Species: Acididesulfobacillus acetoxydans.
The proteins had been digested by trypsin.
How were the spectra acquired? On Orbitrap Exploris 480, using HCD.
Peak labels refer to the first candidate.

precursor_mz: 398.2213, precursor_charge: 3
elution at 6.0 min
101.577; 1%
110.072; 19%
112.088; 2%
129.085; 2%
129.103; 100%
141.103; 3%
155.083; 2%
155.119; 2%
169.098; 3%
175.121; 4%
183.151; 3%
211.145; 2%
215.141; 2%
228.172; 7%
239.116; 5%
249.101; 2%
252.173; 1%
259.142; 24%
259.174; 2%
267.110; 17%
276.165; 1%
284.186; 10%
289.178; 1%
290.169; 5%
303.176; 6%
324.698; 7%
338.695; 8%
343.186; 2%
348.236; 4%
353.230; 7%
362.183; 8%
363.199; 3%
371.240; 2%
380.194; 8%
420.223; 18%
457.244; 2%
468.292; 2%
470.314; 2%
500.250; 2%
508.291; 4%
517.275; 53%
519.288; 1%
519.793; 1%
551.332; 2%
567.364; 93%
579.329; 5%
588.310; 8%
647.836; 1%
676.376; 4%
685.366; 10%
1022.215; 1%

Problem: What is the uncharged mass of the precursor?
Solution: Neutral mass = 3 × (m/z − 1.00728) = 1191.642 Da.

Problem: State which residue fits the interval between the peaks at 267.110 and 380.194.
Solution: They sit 113.084 apart, and that matches leucine or isoleucine (L/I) (residue mass 113.084).

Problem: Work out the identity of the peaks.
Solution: y1 +R at 175.121, y2 +T at 276.165, y3 +S at 363.199, y4 +G at 420.223, y5 +P at 517.275, y5++ at 259.142, y6 +A at 588.310, y7 +P at 685.366, y7++ at 343.186, b2 +HE at 267.110, b3 +L at 380.194, b4 +K at 508.291, b5++ +P at 303.176, b6 +A at 676.376, b6++ at 338.695, y5-NH3 at 500.250, y10-H2O++ at 519.288, b2-H2O at 249.101, b3-H2O at 362.183, a2 at 239.116, internal PA-CO at 141.103, internal PG at 155.083, internal PA at 169.098, Imm-H at 110.072, Imm-R-NH3 at 112.088, y10-H2O++ isotope at 519.793

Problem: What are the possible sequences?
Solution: {"HELKPAPGSTR": "very strong, 99%"}

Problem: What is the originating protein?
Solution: Large ribosomal subunit protein uL15 (rplO, A0A8S0X3J8), residues 4 to 14.